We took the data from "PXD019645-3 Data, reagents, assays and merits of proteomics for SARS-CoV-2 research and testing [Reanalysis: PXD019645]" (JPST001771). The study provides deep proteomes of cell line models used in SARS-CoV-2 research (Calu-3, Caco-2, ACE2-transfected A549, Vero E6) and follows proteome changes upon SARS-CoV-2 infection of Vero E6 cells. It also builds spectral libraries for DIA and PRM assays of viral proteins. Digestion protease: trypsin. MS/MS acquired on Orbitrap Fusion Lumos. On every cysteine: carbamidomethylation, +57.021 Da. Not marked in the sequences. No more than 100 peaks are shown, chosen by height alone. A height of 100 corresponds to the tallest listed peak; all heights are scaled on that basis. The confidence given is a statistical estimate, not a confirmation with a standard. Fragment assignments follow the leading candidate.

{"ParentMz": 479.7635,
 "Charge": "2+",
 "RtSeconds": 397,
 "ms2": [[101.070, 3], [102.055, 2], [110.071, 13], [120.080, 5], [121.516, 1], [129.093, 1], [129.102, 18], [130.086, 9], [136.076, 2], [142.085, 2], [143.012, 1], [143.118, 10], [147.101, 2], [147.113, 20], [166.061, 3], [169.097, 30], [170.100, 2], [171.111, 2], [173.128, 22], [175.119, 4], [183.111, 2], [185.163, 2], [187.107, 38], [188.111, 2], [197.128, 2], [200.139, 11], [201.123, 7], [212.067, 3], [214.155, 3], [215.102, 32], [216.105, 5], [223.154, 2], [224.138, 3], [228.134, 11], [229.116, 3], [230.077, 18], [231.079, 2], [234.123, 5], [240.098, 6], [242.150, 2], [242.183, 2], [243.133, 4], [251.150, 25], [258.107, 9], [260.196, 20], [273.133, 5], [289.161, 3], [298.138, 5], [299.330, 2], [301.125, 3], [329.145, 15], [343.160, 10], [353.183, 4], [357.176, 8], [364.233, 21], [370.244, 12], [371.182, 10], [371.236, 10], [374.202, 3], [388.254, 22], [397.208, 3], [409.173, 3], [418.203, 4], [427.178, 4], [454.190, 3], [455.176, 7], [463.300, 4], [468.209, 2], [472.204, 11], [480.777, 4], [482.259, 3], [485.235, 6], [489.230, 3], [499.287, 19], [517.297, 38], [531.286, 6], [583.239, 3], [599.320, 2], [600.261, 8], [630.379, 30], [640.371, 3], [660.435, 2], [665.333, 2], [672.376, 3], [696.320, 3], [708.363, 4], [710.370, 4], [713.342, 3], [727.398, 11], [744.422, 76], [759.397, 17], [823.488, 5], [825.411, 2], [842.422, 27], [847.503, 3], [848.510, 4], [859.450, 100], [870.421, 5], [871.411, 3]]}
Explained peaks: y1 +K (147.113), y3 +IQ (388.254), y4 +E (517.297), y5 +I (630.379), y6 +N (744.422), y7 +D (859.450), b2 +VD (215.102), b3 +N (329.145), y1-H2O (129.102), y1-NH3 (130.086), y3-H2O (370.244), y4-H2O (499.287), y6-NH3 (727.398), y7-NH3 (842.422), a2 (187.107), int. NI-CO (200.139), int. IQ-CO (214.155), int. NI (228.134), int. DN (230.077), int. IQ (242.150), int. IE (243.133), int. DNI (343.160), int. NIE (357.176), int. DNIE (472.204), imm Q (101.070), imm E (102.055), a2 iso1 (188.111), b2 iso1 (216.105), int. DN iso1 (231.079)
Proposed sequence: VDNIEIQK (possible, 60%) / VDNIEQIK (unlikely, 35%)
The order of two neighbouring residues is in doubt.
Neutral mass: 957.512 Da